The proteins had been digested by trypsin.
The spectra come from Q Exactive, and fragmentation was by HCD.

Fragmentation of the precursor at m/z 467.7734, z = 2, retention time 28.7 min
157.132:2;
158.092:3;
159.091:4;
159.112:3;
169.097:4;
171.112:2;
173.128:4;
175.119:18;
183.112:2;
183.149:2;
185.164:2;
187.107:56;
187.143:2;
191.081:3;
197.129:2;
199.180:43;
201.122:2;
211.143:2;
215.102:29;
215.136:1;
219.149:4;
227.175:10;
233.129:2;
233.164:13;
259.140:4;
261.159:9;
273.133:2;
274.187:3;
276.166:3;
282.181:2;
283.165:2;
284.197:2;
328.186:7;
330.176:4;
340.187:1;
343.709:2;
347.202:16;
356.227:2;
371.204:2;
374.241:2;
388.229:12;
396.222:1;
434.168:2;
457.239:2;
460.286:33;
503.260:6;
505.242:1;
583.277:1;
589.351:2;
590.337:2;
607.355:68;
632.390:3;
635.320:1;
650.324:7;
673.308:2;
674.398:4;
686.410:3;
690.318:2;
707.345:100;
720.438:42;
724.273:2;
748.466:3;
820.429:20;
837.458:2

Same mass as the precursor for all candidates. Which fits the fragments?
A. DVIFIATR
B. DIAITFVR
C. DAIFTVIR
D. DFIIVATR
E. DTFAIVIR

A fits best.

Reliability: high, 99%
What each peak is: y1 = 175.119 | y2 = 276.166 | y3 = 347.202 | y4 = 460.286 | y5 = 607.355 | y6 = 720.438 | b2 = 215.102 | b3 = 328.186 | y1-NH3 = 158.092 | y2-NH3 = 259.140 | y3-NH3 = 330.176 | b4-H2O = 457.239 | a2 = 187.107 | internal IF-CO = 233.164 | internal IF = 261.159 | internal IFI = 374.241
Further peaks fit a co-eluting peptide: IIGFDNVR, charge 2, m/z 467.26; its peaks: b2 = 227.175 | y2 = 274.187 | b3 = 284.197 | y3 = 388.229 | y4 = 503.260 | y5 = 650.324 | y6 = 707.345 | y7 = 820.429